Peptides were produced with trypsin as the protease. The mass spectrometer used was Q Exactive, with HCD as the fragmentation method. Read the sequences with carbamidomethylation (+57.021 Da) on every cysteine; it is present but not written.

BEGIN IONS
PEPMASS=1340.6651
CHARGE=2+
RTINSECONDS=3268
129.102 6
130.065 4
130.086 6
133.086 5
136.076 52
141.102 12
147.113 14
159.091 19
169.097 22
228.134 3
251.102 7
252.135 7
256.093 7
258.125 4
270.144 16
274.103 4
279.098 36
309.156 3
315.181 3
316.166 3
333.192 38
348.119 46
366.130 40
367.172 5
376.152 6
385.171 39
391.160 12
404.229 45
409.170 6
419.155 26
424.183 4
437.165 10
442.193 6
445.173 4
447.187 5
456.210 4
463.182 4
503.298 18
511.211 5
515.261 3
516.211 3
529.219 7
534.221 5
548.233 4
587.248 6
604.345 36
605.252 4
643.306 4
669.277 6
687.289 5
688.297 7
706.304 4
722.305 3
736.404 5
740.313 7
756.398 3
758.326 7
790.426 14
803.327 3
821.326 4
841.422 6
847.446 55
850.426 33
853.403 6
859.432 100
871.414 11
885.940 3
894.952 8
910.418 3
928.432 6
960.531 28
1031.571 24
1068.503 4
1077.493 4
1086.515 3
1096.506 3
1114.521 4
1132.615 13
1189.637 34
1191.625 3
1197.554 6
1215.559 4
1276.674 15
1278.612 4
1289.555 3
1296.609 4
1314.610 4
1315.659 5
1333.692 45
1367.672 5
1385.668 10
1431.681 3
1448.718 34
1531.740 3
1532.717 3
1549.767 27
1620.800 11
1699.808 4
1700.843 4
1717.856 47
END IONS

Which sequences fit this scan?
VLTGRYDSAPATDGSGTALGWTVAWK [99%]

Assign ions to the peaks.
129.102 (y1-H2O+); 130.086 (y1-NH3+); 136.076 (Imm-Y); 141.102 (int AP-CO); 147.113 (y1+); 159.091 (Imm-W); 169.097 (int AP); 251.102 (int YD-CO); 252.135 (int PAT-H2O); 256.093 (int DSA-H2O); 258.125 (int AW); 270.144 (int PAT); 274.103 (int DSA); 279.098 (int YD); 315.181 (y2-H2O+); 316.166 (y2-NH3+); 333.192 (y2+); 348.119 (int YDS-H2O); 366.130 (int YDS); 385.171 (int PATD); 404.229 (y3+); 437.165 (int YDSA); 442.193 (int PATDG); 503.298 (y4+); 604.345 (y5+); 790.426 (y6+); 847.446 (y7+); 850.426 (y17-H2O++); 859.432 (y17++); 885.940 (y18-H2O++); 894.952 (y18++); 960.531 (y8+); 1031.571 (y9+); 1068.503 (y21-H2O++); 1132.615 (y10+); 1189.637 (y11+); 1276.674 (y12+); 1333.692 (y13+); 1431.681 (y14-NH3+); 1448.718 (y14+); 1549.767 (y15+); 1620.800 (y16+); 1700.843 (y17-NH3+); 1717.856 (y17+)

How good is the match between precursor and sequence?
-5.1 ppm, based on a calculated m/z of 1340.6719.